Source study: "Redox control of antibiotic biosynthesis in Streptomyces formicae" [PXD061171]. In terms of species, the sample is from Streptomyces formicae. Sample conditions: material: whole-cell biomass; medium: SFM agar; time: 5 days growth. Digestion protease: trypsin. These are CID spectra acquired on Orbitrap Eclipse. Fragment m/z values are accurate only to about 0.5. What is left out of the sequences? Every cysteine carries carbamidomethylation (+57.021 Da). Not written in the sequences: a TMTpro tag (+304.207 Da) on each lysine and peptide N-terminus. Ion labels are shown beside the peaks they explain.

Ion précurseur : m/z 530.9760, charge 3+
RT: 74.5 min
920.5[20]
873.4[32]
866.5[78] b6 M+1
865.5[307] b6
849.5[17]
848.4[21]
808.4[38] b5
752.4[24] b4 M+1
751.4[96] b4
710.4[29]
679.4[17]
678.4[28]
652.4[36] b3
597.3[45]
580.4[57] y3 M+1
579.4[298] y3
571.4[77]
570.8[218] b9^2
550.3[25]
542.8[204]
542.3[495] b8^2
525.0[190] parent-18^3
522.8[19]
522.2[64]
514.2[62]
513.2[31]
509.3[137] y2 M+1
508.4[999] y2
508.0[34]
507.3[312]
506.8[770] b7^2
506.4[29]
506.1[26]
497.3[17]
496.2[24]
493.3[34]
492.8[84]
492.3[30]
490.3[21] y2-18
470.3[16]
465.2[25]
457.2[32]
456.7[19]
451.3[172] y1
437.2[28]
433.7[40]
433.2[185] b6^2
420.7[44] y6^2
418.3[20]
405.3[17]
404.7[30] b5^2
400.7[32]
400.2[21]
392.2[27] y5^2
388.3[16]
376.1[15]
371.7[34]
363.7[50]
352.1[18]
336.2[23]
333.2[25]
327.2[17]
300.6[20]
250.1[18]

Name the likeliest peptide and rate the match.
EFAVGGFAGK [almost certain, 99%]

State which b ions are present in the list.
b3, b4, b5, b6, b7, b8 and b9.